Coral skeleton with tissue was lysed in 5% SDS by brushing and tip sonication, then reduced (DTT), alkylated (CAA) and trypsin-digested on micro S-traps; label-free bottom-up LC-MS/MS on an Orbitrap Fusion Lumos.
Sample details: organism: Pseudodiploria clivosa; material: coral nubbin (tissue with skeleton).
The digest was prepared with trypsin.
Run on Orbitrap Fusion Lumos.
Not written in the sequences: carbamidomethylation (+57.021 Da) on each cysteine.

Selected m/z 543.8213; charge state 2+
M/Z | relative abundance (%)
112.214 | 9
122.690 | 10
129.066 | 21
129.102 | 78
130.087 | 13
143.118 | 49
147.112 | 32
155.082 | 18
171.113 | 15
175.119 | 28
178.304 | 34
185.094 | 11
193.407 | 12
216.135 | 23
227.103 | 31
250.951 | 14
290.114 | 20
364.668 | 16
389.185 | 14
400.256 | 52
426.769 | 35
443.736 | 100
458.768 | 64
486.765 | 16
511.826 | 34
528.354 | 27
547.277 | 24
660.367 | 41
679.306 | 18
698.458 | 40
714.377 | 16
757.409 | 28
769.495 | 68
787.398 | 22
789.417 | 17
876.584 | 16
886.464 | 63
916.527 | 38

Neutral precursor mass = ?
1085.628 Da, obtained as 2 × (m/z − 1.00728).

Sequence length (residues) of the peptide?
11 residues in total.

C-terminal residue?
The residue is lysine (K).

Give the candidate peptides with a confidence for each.
1. AVM(+15.99)AAVKPGVK | secure, 99%

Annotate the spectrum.
129.102: y1-H2O+, 130.087: y1-NH3+, 143.118: a2+, 147.112: y1+, 171.113: b2+, 290.114: int M(+15.99)AA, 389.185: b4+, 400.256: y4+, 426.769: y9-CH4SO++, 458.768: y9++, 511.826: prec-CH4SO++, 528.354: y5+, 698.458: y7+, 769.495: y8+, 916.527: y9+

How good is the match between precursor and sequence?
Calculated m/z: 543.8206; error: +1.2 ppm.

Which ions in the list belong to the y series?
y1, y4, y5, y7, y8 and y9.